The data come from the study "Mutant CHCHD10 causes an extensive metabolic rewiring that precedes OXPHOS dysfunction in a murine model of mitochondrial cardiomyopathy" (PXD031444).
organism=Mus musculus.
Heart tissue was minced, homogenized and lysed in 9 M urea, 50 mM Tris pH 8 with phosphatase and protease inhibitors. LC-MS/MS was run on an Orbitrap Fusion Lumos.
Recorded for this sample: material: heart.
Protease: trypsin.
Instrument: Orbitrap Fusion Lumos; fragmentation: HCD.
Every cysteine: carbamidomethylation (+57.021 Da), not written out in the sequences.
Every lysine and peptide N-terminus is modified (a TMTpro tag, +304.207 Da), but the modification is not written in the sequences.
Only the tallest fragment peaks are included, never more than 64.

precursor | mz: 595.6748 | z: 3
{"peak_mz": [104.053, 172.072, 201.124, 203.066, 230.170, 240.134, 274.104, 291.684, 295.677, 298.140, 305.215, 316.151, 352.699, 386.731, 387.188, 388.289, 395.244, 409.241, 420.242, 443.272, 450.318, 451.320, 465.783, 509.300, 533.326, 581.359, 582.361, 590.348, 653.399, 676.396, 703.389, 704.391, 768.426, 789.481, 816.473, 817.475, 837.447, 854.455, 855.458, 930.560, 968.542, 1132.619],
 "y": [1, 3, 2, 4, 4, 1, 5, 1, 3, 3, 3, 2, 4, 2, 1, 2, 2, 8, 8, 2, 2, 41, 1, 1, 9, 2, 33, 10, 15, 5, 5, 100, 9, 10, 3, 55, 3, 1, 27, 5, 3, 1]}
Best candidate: DIGNIISDAMK, very strong
Measured neutral mass: 1784.003 Da | Residues whose order the peaks leave open: none
Assignments: y1 (451.320); y2 (582.361); y2 2+ (291.684); y3 (653.399); y4 (768.426); y5 (855.458); y6 (968.542); b1 (420.242); b2 (533.326); b3 (590.348); b4 (704.391); b5 (817.475); b6 (930.560); b8 (1132.619); y5-H2O (837.447); a4 (676.396); a5 (789.481); internal GN (172.072); internal IS (201.124); internal SD (203.066); internal SDA (274.104); internal ISD-H2O (298.140); internal ISD (316.151); internal ISDA (387.188); imm M (104.053); cleaved tag (305.215)